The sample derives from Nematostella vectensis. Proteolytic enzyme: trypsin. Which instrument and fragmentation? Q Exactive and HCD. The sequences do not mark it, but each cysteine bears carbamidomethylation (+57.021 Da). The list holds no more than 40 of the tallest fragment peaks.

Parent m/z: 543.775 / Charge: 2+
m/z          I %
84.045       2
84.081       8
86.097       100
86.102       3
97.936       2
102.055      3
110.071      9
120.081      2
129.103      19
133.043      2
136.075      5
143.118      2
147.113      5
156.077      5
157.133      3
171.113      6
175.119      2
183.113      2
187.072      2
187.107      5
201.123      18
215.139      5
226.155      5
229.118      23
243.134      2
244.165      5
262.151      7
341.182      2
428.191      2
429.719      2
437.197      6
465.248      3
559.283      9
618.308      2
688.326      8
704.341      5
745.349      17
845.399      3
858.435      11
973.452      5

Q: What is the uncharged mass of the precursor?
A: Subtract 1.00728 from the m/z and multiply the result by 2: 1085.535 Da.

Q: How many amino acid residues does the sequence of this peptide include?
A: Residues: 10.

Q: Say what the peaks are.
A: 84.045 imm(E-H2O); 84.081 imm(K-NH3); 86.097 imm(L/I); 102.055 imm(E); 129.103 y1-H2O; 143.118 int(LG-CO); 147.113 y1; 171.113 int(LG); 187.072 int(GE); 201.123 a2; 226.155 y2-H2O; 229.118 b2; 244.165 y2; 341.182 y3-NH3; 429.719 y8^2; 559.283 y5; 688.326 y6; 745.349 y7; 858.435 y8; 973.452 y9

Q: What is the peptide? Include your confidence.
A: IDLGESNNPK (confidence 0.99)